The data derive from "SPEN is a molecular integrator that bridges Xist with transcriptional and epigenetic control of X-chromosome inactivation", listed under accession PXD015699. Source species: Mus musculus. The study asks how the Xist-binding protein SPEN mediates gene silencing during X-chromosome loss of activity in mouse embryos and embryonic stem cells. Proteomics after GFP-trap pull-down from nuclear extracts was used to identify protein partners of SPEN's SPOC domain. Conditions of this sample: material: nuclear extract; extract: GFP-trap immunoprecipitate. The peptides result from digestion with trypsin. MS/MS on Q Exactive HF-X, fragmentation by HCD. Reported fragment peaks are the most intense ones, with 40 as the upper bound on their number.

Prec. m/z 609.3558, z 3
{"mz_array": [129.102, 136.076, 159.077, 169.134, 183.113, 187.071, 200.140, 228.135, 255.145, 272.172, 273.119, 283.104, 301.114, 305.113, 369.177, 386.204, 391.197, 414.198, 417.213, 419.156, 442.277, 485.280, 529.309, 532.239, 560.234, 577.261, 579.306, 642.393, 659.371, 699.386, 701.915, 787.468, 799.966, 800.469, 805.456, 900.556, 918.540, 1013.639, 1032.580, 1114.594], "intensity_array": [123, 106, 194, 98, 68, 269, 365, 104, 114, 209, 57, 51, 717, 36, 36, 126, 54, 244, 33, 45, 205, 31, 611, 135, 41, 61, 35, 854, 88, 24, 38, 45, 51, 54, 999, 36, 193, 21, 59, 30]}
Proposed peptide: NIPVFNQILKPVTQSK - high
Error: -0.3 ppm; Backbone bonds with an ion: 6 of 15; Organism: Mus musculus; Precursor neutral mass: 1825.046 Da
Matched peaks: a2 = 200.140 | y1-H2O = 129.102 | b2 = 228.135 | y6 = 659.371 | y14^2+ isotope = 800.469 | y14^2+ = 799.966 | y7 = 787.468 | y12^2+ = 701.915 | y8 = 900.556 | y9 = 1013.639
Probably mixed in: DANLYISGLPR, 2+, precursor 609.83. Ions: b2 = 187.071 | y2 = 272.172 | b3 = 301.114 | b4 = 414.198 | y4 = 442.277 | y5 = 529.309 | b5 = 577.261 | y6 = 642.393 | y7 = 805.456 | y8 = 918.540 | y9 = 1032.580